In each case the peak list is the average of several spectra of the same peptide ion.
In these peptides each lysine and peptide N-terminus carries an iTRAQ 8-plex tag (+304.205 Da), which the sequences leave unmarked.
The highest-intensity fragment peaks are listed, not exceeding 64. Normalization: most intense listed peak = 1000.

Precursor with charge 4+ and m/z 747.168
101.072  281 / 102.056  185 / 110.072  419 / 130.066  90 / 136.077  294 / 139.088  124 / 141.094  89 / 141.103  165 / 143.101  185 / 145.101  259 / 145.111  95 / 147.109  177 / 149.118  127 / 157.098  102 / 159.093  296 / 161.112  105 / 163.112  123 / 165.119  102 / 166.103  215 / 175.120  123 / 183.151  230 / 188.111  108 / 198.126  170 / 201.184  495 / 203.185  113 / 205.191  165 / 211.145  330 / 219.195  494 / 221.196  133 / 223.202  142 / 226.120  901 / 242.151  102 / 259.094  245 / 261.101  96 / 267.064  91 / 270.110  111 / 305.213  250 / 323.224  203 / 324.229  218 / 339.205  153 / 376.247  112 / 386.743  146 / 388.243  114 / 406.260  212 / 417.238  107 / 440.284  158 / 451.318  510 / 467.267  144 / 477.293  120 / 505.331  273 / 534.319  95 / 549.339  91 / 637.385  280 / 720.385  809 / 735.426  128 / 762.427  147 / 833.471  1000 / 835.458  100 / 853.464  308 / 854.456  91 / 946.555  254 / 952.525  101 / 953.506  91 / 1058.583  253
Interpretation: TAQDLPQPLLWPQLQVSEGEK [90%]
Monoisotopic mass: 2984.6432 Da
Explained intensity: 40%
Organism: Escherichia coli
Explained peaks:
101.072  281 immonium Q / 102.056  185 immonium E / 110.072  419 none / 130.066  90 none / 136.077  294 none / 139.088  124 none / 141.094  89 none / 141.103  165 none / 143.101  185 none / 145.101  259 none / 145.111  95 none / 147.109  177 none / 149.118  127 none / 157.098  102 none / 159.093  296 immonium W / 161.112  105 none / 163.112  123 none / 165.119  102 none / 166.103  215 none / 175.120  123 none / 183.151  230 none / 188.111  108 none / 198.126  170 none / 201.184  495 none / 203.185  113 none / 205.191  165 none / 211.145  330 none / 219.195  494 none / 221.196  133 none / 223.202  142 none / 226.120  901 none / 242.151  102 none / 259.094  245 none / 261.101  96 none / 267.064  91 none / 270.110  111 none / 305.213  250 tag ion / 323.224  203 none / 324.229  218 PLL internal / 339.205  153 LPQ internal / 376.247  112 none / 386.743  146 none / 388.243  114 none / 406.260  212 b1 / 417.238  107 none / 440.284  158 none / 451.318  510 y1 / 467.267  144 PQLQ internal / 477.293  120 b2 / 505.331  273 none / 534.319  95 none / 549.339  91 PQPLL internal / 637.385  280 y3 / 720.385  809 b4 / 735.426  128 PQPLLW internal / 762.427  147 none / 833.471  1000 b5 / 835.458  100 y5-H2O / 853.464  308 y5 / 854.456  91 y5 M+1 / 946.555  254 none / 952.525  101 y6 / 953.506  91 none / 1058.583  253 b7

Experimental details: This one is from Escherichia coli. Dissociation method: HCD.